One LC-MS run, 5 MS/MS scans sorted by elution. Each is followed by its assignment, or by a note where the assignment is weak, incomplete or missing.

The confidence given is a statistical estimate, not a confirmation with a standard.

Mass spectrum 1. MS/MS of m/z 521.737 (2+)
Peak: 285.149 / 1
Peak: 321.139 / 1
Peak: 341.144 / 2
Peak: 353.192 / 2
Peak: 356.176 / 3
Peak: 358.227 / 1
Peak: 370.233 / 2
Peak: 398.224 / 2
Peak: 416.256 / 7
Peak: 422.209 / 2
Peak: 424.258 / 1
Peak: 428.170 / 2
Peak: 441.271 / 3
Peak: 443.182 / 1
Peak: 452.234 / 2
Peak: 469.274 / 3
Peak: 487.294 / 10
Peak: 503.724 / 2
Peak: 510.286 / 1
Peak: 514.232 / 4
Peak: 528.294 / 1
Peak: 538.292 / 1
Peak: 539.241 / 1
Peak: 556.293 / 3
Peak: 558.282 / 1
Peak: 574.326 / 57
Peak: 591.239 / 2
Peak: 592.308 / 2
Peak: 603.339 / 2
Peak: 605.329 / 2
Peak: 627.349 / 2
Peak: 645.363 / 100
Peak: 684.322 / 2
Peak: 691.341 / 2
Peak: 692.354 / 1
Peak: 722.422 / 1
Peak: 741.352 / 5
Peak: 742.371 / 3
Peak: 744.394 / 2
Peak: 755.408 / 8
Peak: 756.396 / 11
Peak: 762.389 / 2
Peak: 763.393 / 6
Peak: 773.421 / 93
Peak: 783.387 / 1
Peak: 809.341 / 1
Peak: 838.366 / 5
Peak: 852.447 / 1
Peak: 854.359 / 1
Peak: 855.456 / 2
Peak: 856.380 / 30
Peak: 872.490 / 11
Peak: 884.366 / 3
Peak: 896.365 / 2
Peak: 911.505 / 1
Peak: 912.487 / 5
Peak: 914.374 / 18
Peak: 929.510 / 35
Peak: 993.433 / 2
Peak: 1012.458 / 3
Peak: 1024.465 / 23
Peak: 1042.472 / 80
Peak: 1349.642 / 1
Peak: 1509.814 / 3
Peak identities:
b4-H2O 341.144
b5-H2O 428.170
y5 684.322
y6 741.352
y7-H2O 838.366
y7 856.380
b8 896.365
Suggested sequence: SVDGSWYTK
ID confidence: uncertain
Probable co-eluting peptide: LGVQASALQR, 2+, precursor 521.80. Ions: b5 469.274, b7 627.349, y7 773.421, y8 872.490, y9 929.510

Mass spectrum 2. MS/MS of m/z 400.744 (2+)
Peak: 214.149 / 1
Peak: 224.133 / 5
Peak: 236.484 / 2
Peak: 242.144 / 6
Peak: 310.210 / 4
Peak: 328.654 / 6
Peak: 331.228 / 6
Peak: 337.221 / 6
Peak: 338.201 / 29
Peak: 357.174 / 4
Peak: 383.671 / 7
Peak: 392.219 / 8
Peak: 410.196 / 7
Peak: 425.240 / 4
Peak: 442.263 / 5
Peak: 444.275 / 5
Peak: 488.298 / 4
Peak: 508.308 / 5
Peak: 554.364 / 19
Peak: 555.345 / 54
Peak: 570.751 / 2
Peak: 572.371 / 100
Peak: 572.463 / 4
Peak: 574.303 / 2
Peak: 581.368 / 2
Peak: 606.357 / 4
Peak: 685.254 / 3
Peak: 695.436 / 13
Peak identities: no ion series assigned
Suggested sequence: no peptide assigned

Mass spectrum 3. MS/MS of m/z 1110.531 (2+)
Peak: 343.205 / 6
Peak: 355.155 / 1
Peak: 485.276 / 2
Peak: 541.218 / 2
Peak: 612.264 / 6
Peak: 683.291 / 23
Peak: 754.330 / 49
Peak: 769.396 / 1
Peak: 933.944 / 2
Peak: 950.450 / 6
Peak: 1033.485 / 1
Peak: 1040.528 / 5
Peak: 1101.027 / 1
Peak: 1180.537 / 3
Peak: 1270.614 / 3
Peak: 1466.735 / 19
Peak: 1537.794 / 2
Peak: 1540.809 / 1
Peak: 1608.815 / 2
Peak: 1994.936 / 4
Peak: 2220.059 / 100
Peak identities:
b6 683.291
b7 754.330
y15^2 769.396
y14 1466.735
y15 1537.794
p 2220.059
Suggested sequence: MGEDLHALWGAAVAGKHDEGR
ID confidence: uncertain

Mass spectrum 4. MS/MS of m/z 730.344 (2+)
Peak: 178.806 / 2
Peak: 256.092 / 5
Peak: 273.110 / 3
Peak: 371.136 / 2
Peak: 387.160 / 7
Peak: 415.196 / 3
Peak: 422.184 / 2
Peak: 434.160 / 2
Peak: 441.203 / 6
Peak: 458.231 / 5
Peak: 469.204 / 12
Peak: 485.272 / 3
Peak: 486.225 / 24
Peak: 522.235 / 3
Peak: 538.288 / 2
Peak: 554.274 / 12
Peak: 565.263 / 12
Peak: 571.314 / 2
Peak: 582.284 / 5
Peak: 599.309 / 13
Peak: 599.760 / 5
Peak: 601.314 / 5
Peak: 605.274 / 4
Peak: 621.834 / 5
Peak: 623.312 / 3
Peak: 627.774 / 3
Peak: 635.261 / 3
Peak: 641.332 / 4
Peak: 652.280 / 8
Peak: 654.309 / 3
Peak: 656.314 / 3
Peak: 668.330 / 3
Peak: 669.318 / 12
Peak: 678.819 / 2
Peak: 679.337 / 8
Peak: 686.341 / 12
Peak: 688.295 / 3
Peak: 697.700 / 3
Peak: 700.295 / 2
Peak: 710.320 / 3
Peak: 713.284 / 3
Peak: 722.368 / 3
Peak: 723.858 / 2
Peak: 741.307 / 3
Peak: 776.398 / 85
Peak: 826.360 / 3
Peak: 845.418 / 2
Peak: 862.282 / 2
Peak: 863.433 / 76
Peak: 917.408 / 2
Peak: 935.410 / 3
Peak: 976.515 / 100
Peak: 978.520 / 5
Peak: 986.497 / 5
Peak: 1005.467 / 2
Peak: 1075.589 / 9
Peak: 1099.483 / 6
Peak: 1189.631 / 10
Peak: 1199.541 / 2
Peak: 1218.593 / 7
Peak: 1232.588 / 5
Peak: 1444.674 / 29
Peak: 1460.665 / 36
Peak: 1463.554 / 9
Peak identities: no ion series assigned
Suggested sequence: not identified

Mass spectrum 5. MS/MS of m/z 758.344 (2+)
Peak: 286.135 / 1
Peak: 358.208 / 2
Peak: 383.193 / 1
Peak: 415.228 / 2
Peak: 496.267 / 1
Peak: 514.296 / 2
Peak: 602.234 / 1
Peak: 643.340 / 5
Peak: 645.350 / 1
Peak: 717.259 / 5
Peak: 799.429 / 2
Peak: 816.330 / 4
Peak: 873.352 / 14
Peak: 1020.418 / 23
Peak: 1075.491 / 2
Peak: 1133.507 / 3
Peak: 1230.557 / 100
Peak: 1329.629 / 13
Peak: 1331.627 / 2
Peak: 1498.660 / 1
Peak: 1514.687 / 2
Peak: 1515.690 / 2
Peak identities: no ion series assigned
Suggested sequence: no confident match

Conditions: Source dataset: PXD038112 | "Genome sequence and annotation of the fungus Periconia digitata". Species sampled: Periconia digitata. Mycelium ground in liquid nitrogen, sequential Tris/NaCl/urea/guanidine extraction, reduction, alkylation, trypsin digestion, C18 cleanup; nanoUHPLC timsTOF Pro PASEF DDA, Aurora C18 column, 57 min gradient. Sample conditions: strain: Y3 (CNCM I-4278); material: mycelium. Protease for the digest: trypsin. Instrument = timsTOF Pro.